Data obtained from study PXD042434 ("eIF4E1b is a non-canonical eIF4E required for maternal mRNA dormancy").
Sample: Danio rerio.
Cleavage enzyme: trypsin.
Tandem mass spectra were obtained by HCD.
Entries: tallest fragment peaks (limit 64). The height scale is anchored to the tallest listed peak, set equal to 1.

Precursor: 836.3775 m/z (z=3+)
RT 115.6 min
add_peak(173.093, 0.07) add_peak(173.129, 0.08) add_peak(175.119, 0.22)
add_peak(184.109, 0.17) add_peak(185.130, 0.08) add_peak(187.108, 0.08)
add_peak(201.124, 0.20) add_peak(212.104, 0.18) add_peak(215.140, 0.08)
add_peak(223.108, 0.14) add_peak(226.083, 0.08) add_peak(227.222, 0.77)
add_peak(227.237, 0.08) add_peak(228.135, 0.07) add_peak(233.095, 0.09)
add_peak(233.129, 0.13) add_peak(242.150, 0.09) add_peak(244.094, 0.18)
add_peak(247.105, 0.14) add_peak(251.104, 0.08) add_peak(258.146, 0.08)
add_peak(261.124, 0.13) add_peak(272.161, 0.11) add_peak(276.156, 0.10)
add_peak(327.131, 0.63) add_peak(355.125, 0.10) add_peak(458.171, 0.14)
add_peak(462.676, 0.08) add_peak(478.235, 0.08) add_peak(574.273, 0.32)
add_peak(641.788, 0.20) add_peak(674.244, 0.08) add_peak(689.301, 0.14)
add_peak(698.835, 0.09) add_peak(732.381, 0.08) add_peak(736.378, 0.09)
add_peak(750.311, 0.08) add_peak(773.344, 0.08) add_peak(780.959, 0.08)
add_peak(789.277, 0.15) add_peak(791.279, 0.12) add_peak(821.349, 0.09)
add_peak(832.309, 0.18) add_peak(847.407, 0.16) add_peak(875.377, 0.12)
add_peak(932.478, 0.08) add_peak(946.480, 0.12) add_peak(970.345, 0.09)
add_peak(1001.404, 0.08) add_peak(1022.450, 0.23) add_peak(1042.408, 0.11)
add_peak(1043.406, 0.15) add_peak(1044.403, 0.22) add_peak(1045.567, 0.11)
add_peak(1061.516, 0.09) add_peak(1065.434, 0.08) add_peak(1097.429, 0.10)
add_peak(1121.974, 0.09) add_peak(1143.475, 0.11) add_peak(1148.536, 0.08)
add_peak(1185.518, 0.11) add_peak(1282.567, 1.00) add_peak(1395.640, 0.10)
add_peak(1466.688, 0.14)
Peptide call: YSNEDTMTVALPYFWDHFDR
Reliability: good, 90%
Theoretical neutral mass: 2506.0900 Da
Bonds covered: 10 of 19
From protein: Elongation factor 1-gamma (eef1g, Q6PE25)
Taxon: Danio rerio
Observed mass: 2506.111 Da
Order not fixed by the main ion series: Y1-S2, N3-V9, H17-D19
Identified fragments: 1282.567 [y9], 574.273 [y4], 1022.450 [y7], 175.119 [y1], 641.788 [y9++], 223.108 [a2], 1466.688 [y11], 689.301 [y5], 875.377 [y6], 1185.518 [y8], 272.161 [internal TVA], 1395.640 [y10], 233.095 [b2-H2O], 251.104 [b2]